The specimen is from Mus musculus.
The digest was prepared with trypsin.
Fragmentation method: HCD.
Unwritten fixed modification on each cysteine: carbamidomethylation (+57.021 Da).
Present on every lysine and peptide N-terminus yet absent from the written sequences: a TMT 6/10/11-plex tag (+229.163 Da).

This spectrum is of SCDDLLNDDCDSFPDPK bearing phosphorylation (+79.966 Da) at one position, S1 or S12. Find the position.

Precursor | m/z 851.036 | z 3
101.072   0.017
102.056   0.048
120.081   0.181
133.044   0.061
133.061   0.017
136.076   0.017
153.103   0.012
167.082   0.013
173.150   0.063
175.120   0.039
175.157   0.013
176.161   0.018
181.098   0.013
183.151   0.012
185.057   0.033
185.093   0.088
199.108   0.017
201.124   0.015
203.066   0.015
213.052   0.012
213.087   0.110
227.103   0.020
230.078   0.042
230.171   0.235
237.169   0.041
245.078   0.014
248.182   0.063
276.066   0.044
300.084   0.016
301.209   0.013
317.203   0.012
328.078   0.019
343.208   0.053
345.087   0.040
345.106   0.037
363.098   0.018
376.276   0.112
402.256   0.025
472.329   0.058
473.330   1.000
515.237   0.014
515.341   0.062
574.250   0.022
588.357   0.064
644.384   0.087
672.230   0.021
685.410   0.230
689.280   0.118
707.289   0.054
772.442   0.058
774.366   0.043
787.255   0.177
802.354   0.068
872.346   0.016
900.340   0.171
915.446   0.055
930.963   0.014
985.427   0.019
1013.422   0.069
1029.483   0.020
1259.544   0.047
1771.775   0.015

S(+79.97)CDDLLNDDCDSFPDPK, modified at S1. With the modification on S1 there is a fit to b4+ at 787.255, b5+ at 900.340 and b6+ at 1013.422; with it on S12 there is not.

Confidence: confident, 98%
Fragment annotation: Imm-F 120.08; Imm-C(cam) 133.04; internal-DS-H2O 185.06; internal-PD-CO 185.09; internal-DS 203.07; internal-PD 213.09; internal-ND 230.08; intact tag 230.17; y2++ 237.17; internal-CD 276.07; y4++ 343.21; internal-CDS-H2O 345.09; internal-NDD 345.11; internal-CDS 363.10; y1+ 376.28; y2+ 473.33; b3-H3PO4+ 574.25; y3+ 588.36; b3+ 672.23; y4+ 685.41; b4-H3PO4+ 689.28; b4+ 787.26; a5+ 872.35; b5+ 900.34; b6-H3PO4+ 915.45; a6+ 985.43; b6+ 1013.42; b7-H3PO4+ 1029.48; b9-H3PO4+ 1259.54